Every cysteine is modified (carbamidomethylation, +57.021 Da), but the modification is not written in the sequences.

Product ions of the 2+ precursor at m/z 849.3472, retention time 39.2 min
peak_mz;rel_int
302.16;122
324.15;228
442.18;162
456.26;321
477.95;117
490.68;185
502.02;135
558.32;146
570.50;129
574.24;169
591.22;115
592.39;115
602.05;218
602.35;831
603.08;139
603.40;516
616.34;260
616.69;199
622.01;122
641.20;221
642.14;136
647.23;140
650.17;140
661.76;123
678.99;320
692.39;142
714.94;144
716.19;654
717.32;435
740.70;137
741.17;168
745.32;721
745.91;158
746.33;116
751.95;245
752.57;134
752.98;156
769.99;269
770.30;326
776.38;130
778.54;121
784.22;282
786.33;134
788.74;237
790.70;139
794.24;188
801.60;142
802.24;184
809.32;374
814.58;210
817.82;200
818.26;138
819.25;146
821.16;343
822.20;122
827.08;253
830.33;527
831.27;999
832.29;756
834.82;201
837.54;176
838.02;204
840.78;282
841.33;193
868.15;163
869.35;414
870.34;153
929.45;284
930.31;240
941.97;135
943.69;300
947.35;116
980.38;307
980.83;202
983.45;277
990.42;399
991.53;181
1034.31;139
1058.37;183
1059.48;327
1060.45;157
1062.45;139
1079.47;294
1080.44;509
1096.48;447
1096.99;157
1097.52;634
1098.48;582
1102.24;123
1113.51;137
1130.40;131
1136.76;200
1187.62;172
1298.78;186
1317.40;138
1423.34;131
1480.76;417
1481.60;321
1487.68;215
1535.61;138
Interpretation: AM[+15.9949]YEEEVNNPDNEK (fairly high, 90%)
Mods: oxidation on M2
Calculated mass: 1696.6886 Da
Share of listed intensity explained: 14%
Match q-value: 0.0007
Taxon: Prymnesium parvum
Neutral mass: 1696.680 Da
Ion assignments: 602.35 -> y5, 716.19 -> y6, 830.33 -> y7, 1096.48 -> b9, 1079.47 -> b9-NH3, 929.45 -> y8, 1058.37 -> y9, 1187.62 -> y10, 868.15 -> b7

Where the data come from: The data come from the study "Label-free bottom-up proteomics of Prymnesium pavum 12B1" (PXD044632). Taxonomy: Prymnesium parvum. Recorded for this sample: strain: 12B1; material: lyophilized cell pellet; extract: tryptic peptides (urea/SDS lysate). The peptides come from proteins digested with trypsin. Instrument = Orbitrap Fusion; fragmentation = CID. Fragment m/z values are accurate only to about 0.5.